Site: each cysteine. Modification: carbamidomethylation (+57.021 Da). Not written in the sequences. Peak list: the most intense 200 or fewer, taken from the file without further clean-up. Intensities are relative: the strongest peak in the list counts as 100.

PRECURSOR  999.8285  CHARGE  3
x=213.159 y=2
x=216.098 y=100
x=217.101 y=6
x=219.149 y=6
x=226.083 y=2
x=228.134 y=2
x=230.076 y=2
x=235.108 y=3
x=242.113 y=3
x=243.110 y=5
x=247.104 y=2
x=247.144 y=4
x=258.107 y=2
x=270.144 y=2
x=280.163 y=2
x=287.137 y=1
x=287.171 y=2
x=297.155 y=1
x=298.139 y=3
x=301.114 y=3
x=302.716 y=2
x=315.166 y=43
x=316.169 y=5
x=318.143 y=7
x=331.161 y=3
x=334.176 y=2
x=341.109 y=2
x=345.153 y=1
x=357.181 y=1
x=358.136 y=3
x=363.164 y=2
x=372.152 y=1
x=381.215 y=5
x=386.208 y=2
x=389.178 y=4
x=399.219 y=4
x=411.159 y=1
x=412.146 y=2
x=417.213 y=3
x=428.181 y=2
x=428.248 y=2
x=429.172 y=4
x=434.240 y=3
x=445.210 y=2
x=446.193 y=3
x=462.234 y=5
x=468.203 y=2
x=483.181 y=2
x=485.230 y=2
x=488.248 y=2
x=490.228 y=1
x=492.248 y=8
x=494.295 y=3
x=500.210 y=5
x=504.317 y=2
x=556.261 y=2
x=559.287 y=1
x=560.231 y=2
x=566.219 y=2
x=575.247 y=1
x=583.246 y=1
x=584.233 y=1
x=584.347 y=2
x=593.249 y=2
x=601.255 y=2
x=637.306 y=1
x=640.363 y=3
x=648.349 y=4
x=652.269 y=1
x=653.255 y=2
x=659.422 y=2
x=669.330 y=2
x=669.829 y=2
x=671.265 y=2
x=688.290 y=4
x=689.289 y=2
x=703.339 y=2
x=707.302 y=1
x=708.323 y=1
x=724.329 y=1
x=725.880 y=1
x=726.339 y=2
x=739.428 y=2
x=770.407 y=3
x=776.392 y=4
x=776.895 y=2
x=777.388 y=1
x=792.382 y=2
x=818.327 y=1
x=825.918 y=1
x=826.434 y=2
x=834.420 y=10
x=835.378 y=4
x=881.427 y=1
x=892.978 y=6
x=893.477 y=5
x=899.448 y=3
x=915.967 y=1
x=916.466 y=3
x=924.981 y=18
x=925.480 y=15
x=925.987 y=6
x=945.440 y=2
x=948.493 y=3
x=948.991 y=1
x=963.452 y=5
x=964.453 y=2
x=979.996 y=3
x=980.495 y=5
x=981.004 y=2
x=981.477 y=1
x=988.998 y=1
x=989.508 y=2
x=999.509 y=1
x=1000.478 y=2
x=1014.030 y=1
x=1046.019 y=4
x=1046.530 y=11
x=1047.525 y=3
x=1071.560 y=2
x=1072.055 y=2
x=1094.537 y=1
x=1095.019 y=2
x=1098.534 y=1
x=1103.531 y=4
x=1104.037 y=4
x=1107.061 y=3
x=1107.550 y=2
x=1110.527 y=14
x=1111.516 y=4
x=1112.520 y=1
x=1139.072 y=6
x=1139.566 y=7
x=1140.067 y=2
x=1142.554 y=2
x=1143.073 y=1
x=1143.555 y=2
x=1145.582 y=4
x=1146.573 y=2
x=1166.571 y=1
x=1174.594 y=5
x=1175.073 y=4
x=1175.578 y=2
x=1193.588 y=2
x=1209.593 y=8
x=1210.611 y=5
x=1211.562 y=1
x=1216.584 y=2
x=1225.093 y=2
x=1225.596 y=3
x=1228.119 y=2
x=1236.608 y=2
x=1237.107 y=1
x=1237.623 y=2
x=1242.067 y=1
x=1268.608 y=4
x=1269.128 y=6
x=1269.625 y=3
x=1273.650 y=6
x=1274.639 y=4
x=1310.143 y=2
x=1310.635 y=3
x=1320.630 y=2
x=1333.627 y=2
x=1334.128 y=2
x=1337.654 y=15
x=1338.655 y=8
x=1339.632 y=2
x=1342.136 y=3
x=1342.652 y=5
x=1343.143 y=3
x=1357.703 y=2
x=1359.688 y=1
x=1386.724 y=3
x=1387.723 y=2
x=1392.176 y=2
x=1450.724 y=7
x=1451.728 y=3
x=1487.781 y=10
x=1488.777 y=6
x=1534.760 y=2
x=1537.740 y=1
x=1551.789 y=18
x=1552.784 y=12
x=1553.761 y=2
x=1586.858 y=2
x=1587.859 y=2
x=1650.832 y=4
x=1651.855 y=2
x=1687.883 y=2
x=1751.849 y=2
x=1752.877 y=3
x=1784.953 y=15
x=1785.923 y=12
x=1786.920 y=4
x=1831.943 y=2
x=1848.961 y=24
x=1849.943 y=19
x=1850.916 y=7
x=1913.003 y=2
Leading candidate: SQVFSTAADNQPTVTIQVFEGERPM(+15.99)TK - 0.99
Mods: oxidation on M25
Theoretical neutral mass: 2996.4550 Da
Error: +2.9 ppm
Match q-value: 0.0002
Protein's organism: Caenorhabditis elegans
Explained peaks:
m/z 216.098: b2
m/z 217.101: b2 isotope
m/z 219.149: internal VF-CO
m/z 228.134: internal QV
m/z 230.076: internal DN
m/z 235.108: internal FS
m/z 243.110: internal NQ
m/z 247.144: internal VF
m/z 258.107: internal AAD
m/z 287.171: a3
m/z 297.155: b3-H2O
m/z 298.139: b3-NH3
m/z 301.114: internal ADN
m/z 315.166: b3
m/z 316.169: b3 isotope
m/z 331.161: internal STAA
m/z 334.176: internal VFS
m/z 358.136: internal DNQ
m/z 372.152: internal AADN
m/z 428.248: y4-CH4SO
m/z 429.172: internal ADNQ
m/z 434.240: a4
m/z 445.210: b4-NH3
m/z 462.234: b4
m/z 492.248: y4
m/z 584.347: y5-CH4SO
m/z 640.363: internal PTVTIQ
m/z 648.349: y5
m/z 669.330: y11++
m/z 669.829: y11++ isotope
m/z 703.339: b7-H2O
m/z 725.880: y12++
m/z 776.392: y13++
m/z 776.895: y13++ isotope
m/z 792.382: b8
m/z 825.918: y14++
m/z 834.420: y7
m/z 892.978: y16-CH4SO++
m/z 893.477: y16-CH4SO++ isotope
m/z 915.967: y16-H2O++
m/z 916.466: y16-NH3++
m/z 924.981: y16++
m/z 925.480: y16++ isotope
m/z 925.987: y16++ 2nd isotope
m/z 945.440: y8-H2O
m/z 963.452: y8
m/z 964.453: y8 isotope
m/z 979.996: y17-H2O++
m/z 980.495: y17-NH3++
m/z 981.004: y17-NH3++ isotope
m/z 988.998: y17++
m/z 989.508: y17++ isotope
m/z 1014.030: y18-CH4SO++
m/z 1046.019: y18++
m/z 1046.530: y9-CH4SO
m/z 1047.525: y9-CH4SO isotope
m/z 1094.537: y19-H2O++
m/z 1095.019: y19-NH3++
m/z 1103.531: y19++
m/z 1104.037: y19++ isotope
m/z 1107.061: y20-CH4SO++
m/z 1110.527: y9
m/z 1139.072: y20++
m/z 1139.566: y20++ isotope
m/z 1140.067: y20++ 2nd isotope
m/z 1174.594: y21++
m/z 1209.593: y10
m/z 1216.584: y22-NH3++
m/z 1225.093: y22++
m/z 1225.596: y22++ isotope
m/z 1268.608: y23++
m/z 1273.650: y11-CH4SO
m/z 1320.630: y11-NH3
m/z 1333.627: y24-NH3++
m/z 1334.128: y24-NH3++ isotope
m/z 1337.654: y11
m/z 1338.655: y11 isotope
m/z 1342.136: y24++
m/z 1450.724: y12
m/z 1451.728: y12 isotope
m/z 1487.781: y13-CH4SO
m/z 1488.777: y13-CH4SO isotope
m/z 1534.760: y13-NH3
m/z 1551.789: y13
m/z 1552.784: y13 isotope
m/z 1586.858: y14-CH4SO
m/z 1587.859: y14-CH4SO isotope
m/z 1650.832: y14
m/z 1784.953: y16-CH4SO
m/z 1831.943: y16-NH3
m/z 1848.961: y16
m/z 1913.003: y17-CH4SO

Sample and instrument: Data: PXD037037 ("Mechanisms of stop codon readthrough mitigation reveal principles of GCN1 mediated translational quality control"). Species listed for the study: Caenorhabditis elegans and Homo sapiens. The digest was prepared with trypsin. Setup: Q Exactive HF, HCD.